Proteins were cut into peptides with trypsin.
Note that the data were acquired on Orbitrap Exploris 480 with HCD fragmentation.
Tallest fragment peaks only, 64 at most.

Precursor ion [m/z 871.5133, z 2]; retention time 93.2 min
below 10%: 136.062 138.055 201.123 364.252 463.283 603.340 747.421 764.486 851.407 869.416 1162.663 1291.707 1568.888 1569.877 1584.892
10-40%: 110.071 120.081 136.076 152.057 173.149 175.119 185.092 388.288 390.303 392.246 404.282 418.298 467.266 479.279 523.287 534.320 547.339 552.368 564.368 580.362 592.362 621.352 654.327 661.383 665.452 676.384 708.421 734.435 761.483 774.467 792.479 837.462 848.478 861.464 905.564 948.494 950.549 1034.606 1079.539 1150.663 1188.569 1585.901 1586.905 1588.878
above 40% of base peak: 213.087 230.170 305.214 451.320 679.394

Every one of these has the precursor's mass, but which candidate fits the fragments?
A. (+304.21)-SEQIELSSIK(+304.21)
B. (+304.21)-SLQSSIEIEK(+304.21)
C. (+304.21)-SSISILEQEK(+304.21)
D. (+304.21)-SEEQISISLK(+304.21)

Final answer: C, (+304.21)-SSISILEQEK(+304.21). Matches (b and y ions) = 4 for A, 5 for B, 15 for C and 3 for D.

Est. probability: 99%
What each peak is: y1 +K(+304.21) 451.32, y2 +E 580.36, y3 +Q 708.42, y4 +E 837.46, y5 +L 950.55, y7 +SI 1150.66, b1 +(+304.21)-S 392.25, b2 +S 479.28, b3 +I 592.36, b4 +S 679.39, b5 +I 792.48, b6 +L 905.56, b7 +E 1034.61, b8 +Q 1162.66, b9 +E 1291.71, y5-17^2 467.27, b4-18 661.38, b5-18 774.47, a1 364.25, a3 564.37, a5 764.49, tag ion 305.21
Likely interfering peptide: (+304.21)-LEEANSMLTK(+304.21)/2 at m/z 872.49, with b2 547.34, y2 552.37, y3 665.45, b3 676.38, b4 747.42, b5 861.46, b6 948.49, b7 1079.54